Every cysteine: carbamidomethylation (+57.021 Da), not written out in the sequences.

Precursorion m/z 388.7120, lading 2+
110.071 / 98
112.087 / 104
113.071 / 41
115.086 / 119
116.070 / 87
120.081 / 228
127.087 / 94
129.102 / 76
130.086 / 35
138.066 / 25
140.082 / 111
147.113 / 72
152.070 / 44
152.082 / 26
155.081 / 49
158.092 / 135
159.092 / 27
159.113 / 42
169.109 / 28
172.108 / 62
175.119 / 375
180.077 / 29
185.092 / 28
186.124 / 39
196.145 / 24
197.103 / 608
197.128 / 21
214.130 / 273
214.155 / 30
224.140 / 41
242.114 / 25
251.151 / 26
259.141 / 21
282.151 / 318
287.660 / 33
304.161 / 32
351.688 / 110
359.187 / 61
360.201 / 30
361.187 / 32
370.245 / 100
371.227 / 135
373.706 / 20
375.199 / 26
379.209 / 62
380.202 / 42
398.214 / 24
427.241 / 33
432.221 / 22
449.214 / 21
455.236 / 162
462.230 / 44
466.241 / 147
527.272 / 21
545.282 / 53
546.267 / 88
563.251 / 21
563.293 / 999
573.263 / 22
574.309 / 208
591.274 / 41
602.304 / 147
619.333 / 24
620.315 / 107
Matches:
1. GRPSGFR (confidence 99%)
Mods: none
Formula: C33H53N13O9
Explained intensity: 68%
Source protein: Formate--tetrahydrofolate ligase (fhs, A0A857DEV4)
Termini: one end was not made by the enzyme
Order not shown by the fragments: none
What each peak is:
563.293  y5
197.103  b2-NH3
175.119  y1
282.151  y5++
214.130  b2
120.081  immonium F
574.309  a6
455.236  b5
466.241  y4
602.304  b6
158.092  y1-NH3
351.688  y6-NH3++
112.087  immonium R-NH3
546.267  y5-NH3
379.209  y3
545.282  y5-H2O
380.202  precursor-NH3++
427.241  a5
360.201  y6++
185.092  int(PS)
242.114  int(PSG)
398.214  b4
449.214  y4-NH3

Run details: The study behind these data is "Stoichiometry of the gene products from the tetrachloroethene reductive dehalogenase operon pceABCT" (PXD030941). Source species: Dehalobacter restrictus. Peptides were produced with trypsin as the protease. MS2 spectra: HCD, acquired on Orbitrap Exploris 480.